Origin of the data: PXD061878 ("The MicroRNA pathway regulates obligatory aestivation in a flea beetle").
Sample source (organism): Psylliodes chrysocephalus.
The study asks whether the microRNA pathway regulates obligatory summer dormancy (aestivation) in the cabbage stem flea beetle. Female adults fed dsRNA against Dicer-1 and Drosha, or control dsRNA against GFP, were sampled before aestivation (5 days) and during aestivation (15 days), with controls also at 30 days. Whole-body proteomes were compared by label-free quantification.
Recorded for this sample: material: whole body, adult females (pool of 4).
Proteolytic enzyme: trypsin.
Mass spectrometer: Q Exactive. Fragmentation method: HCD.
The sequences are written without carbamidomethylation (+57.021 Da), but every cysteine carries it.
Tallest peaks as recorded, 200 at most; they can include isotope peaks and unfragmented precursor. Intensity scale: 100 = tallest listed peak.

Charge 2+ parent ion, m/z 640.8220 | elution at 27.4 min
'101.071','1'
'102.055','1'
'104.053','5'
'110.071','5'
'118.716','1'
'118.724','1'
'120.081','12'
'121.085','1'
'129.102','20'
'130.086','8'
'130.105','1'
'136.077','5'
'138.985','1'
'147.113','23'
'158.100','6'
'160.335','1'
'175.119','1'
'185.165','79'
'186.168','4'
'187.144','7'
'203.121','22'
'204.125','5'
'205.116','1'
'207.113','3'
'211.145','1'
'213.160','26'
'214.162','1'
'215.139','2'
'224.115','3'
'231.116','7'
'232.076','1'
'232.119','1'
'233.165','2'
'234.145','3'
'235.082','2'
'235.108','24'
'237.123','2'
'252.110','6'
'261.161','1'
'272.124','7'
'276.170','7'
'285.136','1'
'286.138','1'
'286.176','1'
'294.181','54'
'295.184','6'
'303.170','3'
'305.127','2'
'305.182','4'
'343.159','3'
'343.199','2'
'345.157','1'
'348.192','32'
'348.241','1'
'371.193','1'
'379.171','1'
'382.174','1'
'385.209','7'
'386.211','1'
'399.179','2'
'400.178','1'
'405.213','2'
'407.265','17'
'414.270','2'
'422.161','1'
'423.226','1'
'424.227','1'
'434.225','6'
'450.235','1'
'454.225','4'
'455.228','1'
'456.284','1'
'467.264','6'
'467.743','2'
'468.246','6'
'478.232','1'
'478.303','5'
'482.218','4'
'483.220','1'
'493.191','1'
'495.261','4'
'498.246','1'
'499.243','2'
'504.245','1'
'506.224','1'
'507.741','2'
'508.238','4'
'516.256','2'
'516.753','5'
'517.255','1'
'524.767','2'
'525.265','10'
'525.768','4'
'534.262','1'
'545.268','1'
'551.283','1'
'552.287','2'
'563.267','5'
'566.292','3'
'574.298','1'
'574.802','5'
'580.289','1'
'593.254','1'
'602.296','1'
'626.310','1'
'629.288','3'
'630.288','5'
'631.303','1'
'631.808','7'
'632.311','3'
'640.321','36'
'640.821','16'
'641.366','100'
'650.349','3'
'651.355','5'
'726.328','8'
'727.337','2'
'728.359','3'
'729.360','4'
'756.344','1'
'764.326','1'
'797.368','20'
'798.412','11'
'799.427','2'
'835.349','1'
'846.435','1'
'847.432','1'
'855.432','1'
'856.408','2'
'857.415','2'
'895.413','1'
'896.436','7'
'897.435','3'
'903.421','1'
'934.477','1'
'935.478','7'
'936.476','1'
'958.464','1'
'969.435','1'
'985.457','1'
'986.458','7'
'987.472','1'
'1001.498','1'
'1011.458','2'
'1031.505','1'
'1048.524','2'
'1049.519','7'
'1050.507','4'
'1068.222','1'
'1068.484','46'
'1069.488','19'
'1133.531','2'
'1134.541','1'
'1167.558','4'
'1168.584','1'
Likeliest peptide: LVGDVAYEEASK
Assignment confidence: very strong
Modified residues: none | Elemental formula: C56H89N13O21 | Theoretical neutral mass: 1279.6296 Da | Share of listed intensity explained: 36% | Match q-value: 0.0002 | From protein: C-1-tetrahydrofolate synthase, cytoplasmic (PSYICH_LOCUS15104, A0A9P0GLG2) | Species: Psylliodes chrysocephalus | Observed mass: 1279.629 Da | Residues the ladder does not order: none
Matched peaks: 102.055 imm E, 129.102 y1-H2O, 130.086 y1-NH3, 130.105 y1-H2O 13C, 136.077 imm Y, 147.113 y1, 185.165 a2, 186.168 a2 13C, 213.160 b2, 214.162 b2 13C, 234.145 y2, 272.124 internal VGD, 286.138 internal DVA, 305.182 y3, 343.159 internal GDVA, 371.193 internal VGDV, 385.209 b4, 386.211 b4 13C, 434.225 y4, 493.191 internal AYEE, 563.267 y5, 640.821 parent++, 726.328 y6, 727.337 y6 13C, 797.368 y7, 896.436 y8, 897.435 y8 13C, 1011.458 y9, 1068.484 y10, 1069.488 y10 13C, 1167.558 y11